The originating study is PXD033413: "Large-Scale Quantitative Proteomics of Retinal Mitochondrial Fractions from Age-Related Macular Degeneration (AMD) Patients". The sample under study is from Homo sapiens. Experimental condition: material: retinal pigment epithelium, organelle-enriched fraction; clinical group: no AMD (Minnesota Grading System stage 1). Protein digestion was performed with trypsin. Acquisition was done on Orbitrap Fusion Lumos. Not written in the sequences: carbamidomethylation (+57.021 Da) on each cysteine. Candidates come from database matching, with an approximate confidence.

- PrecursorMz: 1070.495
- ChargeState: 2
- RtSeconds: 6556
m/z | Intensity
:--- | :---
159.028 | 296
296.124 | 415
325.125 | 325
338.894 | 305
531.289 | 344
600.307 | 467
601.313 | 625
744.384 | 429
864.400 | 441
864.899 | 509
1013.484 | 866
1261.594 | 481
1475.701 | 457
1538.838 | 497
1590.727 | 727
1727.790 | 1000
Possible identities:
#1 DPTVHDDVLELEMDELNR (90%)
Modified residues: none; Calculated mass: 2138.9790 Da; Intensity explained: 53%; Cleavages seen: 5 of 17; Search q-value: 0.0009; From protein: DNA-dependent protein kinase catalytic subunit (PRKDC, P78527); Observed mass: 2138.975 Da; Residues the ladder does not order: D1-V4, D7-V8, L9-D14, E15-R18
Ion assignments: 296.12 is b3-H2O, 531.29 is y4, 864.40 is y14++, 864.90 is y14++ iso1, 1261.59 is y10, 1475.70 is y12, 1590.73 is y13, 1727.79 is y14